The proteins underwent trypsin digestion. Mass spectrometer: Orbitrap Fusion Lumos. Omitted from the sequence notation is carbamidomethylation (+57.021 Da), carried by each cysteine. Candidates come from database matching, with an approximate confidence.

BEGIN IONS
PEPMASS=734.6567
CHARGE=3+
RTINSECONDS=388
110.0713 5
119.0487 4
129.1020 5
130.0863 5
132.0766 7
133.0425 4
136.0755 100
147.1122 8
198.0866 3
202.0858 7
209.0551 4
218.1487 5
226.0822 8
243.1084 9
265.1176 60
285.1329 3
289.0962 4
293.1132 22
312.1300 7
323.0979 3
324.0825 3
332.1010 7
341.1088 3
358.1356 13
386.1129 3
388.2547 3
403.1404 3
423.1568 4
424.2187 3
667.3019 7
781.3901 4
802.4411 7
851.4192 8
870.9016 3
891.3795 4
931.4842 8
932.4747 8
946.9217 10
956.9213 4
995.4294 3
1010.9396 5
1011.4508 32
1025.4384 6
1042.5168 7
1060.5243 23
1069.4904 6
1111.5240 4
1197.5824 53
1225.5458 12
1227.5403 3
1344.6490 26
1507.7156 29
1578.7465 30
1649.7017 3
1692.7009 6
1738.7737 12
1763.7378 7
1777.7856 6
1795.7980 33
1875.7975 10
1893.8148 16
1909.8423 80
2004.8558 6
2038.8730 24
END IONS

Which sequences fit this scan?
#1 YENGCAYFHEEEREGLAK | very strong, 99%

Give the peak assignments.
H immonium = 110.0713 | y1-H2O = 129.1020 | y1-NH3 = 130.0863 | C(cam) immonium = 133.0425 | Y immonium = 136.0755 | y1 = 147.1122 | y2 = 218.1487 | a2 = 265.1176 | int. FH = 285.1329 | int. GCA = 289.0962 | b2 = 293.1132 | int. NGC = 332.1010 | y4 = 388.2547 | int. NGCA = 403.1404 | y7 = 802.4411 | y8 = 931.4842 | y16-NH3++ = 946.9217 | y17-H2O++ = 1010.9396 | y9-H2O = 1042.5168 | y9 = 1060.5243 | y10 = 1197.5824 | y11 = 1344.6490 | y12 = 1507.7156 | y13 = 1578.7465 | y14 = 1738.7737 | y15-H2O = 1777.7856 | y15 = 1795.7980 | y16 = 1909.8423 | y17 = 2038.8730
Apparently also in the isolation window: NQDVCALNENYK, charge 2, m/z 734.33; its peaks: b2 = 243.1084 | b3 = 358.1356 | y3 = 424.2187 | y5 = 667.3019 | y7 = 851.4192 | y8 = 1011.4508 | y10 = 1225.5458